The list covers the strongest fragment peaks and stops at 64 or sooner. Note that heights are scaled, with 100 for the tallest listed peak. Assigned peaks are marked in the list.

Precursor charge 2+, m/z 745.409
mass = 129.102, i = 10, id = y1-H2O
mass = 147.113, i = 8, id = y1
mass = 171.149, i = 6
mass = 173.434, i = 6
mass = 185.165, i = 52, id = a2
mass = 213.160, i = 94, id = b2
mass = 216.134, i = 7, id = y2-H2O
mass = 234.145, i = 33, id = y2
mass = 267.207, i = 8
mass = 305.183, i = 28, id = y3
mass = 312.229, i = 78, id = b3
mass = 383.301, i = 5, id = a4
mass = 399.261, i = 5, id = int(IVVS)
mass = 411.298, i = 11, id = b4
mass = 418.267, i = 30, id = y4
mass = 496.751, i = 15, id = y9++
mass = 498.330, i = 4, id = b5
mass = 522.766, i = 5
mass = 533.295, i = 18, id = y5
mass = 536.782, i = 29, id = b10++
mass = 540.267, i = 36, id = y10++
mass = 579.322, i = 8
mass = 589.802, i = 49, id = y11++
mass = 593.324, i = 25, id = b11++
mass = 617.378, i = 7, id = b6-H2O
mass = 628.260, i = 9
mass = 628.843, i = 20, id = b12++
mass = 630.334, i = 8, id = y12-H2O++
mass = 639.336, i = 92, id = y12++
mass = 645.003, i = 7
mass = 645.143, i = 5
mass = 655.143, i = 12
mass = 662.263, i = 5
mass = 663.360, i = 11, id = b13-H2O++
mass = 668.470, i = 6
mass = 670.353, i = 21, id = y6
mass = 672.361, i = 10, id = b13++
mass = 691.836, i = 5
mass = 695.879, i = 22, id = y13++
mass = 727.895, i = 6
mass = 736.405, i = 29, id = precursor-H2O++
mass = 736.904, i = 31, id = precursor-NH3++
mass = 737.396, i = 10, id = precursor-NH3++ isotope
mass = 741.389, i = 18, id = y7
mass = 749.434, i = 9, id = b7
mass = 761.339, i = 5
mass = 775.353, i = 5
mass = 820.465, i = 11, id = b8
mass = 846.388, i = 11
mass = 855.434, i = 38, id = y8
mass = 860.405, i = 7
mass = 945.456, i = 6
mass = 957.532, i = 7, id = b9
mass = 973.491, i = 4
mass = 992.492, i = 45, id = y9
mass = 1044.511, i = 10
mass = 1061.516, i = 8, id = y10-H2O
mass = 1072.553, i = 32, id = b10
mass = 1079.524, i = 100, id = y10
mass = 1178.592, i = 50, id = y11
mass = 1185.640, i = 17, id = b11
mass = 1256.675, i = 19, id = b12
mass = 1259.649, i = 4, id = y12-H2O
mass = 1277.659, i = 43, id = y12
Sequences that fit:
1. VIVVSHNAHDLASK, probability 99%
Molecular formula: C65H108N20O20 | Theoretical neutral mass: 1488.8049 Da | Cleavages seen: 13 of 13 | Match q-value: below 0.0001 | Protein: Prolactin-3B1 (Prl3b1, P09586) | Residues: 46-59 | Organism: Mus musculus

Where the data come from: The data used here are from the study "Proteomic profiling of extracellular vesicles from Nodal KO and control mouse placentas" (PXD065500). Taxon: Mus musculus. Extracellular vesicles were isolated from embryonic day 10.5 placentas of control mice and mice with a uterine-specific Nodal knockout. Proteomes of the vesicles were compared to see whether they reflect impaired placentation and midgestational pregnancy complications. Conditions of this sample: material: placental extracellular vesicles; time: embryonic day 10.5; extract: size exclusion chromatography EVs, gel band. Enzyme: trypsin. Data acquired on Orbitrap Fusion.